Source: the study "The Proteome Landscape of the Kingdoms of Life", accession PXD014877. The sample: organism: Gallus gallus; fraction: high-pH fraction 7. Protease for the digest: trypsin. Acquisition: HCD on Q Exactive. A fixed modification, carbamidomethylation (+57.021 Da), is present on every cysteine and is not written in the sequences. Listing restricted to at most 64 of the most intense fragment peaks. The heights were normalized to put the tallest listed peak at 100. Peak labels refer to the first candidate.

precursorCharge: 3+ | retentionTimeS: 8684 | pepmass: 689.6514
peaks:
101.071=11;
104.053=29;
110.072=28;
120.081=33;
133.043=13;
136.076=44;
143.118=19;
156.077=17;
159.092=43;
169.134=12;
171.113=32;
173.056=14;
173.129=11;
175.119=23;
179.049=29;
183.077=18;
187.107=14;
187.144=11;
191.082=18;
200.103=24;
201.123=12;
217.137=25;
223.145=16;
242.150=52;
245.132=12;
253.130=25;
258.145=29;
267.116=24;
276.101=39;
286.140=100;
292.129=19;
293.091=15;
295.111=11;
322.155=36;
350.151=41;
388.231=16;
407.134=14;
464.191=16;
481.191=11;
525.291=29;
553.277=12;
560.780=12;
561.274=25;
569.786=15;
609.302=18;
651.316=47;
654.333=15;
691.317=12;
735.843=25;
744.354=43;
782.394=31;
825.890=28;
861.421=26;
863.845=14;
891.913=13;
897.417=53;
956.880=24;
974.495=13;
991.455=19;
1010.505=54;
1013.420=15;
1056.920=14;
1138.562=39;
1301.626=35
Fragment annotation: 101.071 = imm Q, 104.053 = imm M, 110.072 = imm H, 136.076 = imm Y, 143.118 = internal-GL-CO, 159.092 = imm W, 171.113 = internal-GL, 173.056 = b_2, 175.119 = y_1, 217.137 = internal-LM-CO, 242.150 = internal-QL, 245.132 = internal-LM, 258.145 = a_3, 267.116 = internal-MY-CO, 286.140 = b_3, 292.129 = internal-YQ, 295.111 = internal-MY, 322.155 = internal-YW-CO, 350.151 = internal-YW, 388.231 = y_3, 481.191 = internal-MYW, 525.291 = y_4, 560.780 = y_9-H2O(2+), 561.274 = y_9-NH3(2+), 569.786 = y_9(2+), 651.316 = y_10(2+), 654.333 = y_5, 735.843 = y_11-NH3(2+), 744.354 = y_11(2+), 782.394 = y_6, 825.890 = y_12(2+), 897.417 = y_7, 1010.505 = y_8, 1138.562 = y_9, 1301.626 = y_10
Sequence: DGLMYWYQLDQEHNVR - 99%
Mods: none; Calculated mass: 2065.9316 Da; Precursor mass error: +0.4 ppm; Matched intensity: 67%; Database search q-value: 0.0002; Protein match: Remodeling and spacing factor 1 (RSF1, A0A8V0XDX9); Location: 162-177; Protein's organism: Gallus gallus; Measured neutral mass: 2065.932 Da; Order not fixed by the main ion series: D1-G2, N14-V15